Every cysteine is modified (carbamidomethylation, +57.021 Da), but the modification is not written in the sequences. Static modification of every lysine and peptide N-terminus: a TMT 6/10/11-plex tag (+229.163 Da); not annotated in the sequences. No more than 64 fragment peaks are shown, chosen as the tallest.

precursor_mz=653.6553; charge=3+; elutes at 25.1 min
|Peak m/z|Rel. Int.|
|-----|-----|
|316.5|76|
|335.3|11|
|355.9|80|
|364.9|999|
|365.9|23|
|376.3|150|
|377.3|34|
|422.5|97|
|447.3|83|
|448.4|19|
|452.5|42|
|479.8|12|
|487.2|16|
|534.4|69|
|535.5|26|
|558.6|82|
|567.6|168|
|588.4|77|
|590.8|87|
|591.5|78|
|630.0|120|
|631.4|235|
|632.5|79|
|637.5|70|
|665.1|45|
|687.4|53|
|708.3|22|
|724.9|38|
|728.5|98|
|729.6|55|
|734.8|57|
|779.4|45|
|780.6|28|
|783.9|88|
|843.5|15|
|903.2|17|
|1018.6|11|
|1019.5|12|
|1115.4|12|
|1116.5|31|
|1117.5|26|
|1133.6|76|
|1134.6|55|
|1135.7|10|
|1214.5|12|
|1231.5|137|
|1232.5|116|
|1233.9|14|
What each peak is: 376.3 = y1, 447.3 = y2, 534.4 = y3, 631.4 = y4, 728.5 = y5, 364.9 = y5++, 843.5 = y6, 422.5 = y6++, 588.4 = b4, 687.4 = b5, 1116.5 = b8, 558.6 = b8++, 1231.5 = b9, 637.5 = y10-H3PO4++, 452.5 = b7-H3PO4++, 1018.6 = b8-H3PO4, 1133.6 = b9-H3PO4, 567.6 = b9-H3PO4++, 708.3 = b12-H3PO4++, 377.3 = y1 isotope, 448.4 = y2 isotope, 535.5 = y3 isotope, 632.5 = y4 isotope, 729.6 = y5 isotope, 1117.5 = b8 isotope, 1134.6 = b9-H3PO4 isotope, 1232.5 = b9 isotope
Proposed peptides:
1. GEATVS[+79.9663]FDDPPSAK 0.98
Elemental formula: C77[13C]8H134N17[15N]2O31P
Calculated mass: 1957.9440 Da
Backbone bonds with an ion: 8 of 13
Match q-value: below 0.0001
Precursor neutral mass: 1957.944 Da
Residues the ladder does not order: G1-T4, S6-D8

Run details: Taxon: Homo sapiens. Experimental condition: strain: ALL-5 primary acute lymphoblastic leukemia cells; material: cells (G1 phase, elutriated); health: acute lymphoblastic leukemia; medium: Iscove's Modified Dulbecco's Medium with supplements; extract: phosphopeptide enriched (TiO2 and Fe-NTA). The proteins were cleaved with trypsin. Acquisition was done on Orbitrap Fusion Lumos. Fragment m/z values are accurate only to about 0.5.